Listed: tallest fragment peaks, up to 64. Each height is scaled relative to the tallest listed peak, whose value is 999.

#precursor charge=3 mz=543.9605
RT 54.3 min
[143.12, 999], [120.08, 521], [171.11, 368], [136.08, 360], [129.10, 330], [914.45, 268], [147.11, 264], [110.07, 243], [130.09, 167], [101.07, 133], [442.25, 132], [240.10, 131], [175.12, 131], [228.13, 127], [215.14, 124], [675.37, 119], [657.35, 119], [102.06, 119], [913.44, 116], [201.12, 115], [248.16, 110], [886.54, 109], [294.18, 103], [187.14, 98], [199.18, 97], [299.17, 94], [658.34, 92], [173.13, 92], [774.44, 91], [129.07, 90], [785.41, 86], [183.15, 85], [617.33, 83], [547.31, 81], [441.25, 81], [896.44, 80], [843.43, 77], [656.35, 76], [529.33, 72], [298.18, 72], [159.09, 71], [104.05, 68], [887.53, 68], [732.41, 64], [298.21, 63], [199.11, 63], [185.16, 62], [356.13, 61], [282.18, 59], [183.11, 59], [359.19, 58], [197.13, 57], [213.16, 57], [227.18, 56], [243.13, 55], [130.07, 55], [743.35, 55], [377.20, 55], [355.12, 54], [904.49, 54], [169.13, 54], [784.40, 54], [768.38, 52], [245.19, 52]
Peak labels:
147.11	y1+
171.11	y3++
228.13	y4++
201.12	b2+
914.45	b8+
129.10	y1-H2O+
130.09	y1-NH3+
183.11	b2-H2O+
768.38	b7-H2O+
896.44	b8-H2O+
173.13	a2+
101.07	Q immonium
104.05	M immonium
Peptide call: TVNKDDIQKMNPPK as its M+2 isotope 65%

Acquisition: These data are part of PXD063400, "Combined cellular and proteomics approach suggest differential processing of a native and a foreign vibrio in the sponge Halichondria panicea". Conditions of this sample: organism: Halichondria panicea; material: dissociated sponge cells. The proteins underwent trypsin digestion. Fragment spectra were generated by HCD and measured on Q Exactive Plus.